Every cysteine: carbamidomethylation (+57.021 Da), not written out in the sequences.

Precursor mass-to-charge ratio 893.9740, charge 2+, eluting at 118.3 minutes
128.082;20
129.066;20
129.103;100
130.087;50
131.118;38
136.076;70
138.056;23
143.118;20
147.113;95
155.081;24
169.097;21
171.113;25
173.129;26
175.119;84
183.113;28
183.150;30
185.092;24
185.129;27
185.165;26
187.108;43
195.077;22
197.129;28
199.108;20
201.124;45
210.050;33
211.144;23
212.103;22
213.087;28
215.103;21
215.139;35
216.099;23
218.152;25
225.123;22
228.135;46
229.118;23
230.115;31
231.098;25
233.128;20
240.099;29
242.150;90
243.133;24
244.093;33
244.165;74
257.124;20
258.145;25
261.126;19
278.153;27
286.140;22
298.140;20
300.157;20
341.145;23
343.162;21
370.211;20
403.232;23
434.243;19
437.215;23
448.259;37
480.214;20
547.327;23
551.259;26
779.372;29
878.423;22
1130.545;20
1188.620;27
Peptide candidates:
1) LQQTQAQVDEVVGIMK - 0.90
Modifications: none | Elemental formula: C76H131N21O26S | Precursor error: +2.2 ppm | Measured neutral mass: 1785.933 Da | Order not shown by the fragments: L1-Q2, T4-Q5, A6-V11, G13-I14
Peaks accounted for:
* 129.103 = y1-H2O
* 130.087 = y1-NH3
* 147.113 = y1
* 225.123 = b2-NH3
* 242.150 = b2
* 261.126 = y2-NH3
* 278.153 = y2
* 343.162 = int. QVD
* 370.211 = b3
* 448.259 = y4
* 547.327 = y5
* 1188.620 = y11

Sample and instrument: The study covers Caenorhabditis elegans and Homo sapiens. Protease used: trypsin. Instrument used: Q Exactive HF. Fragmentation used: HCD.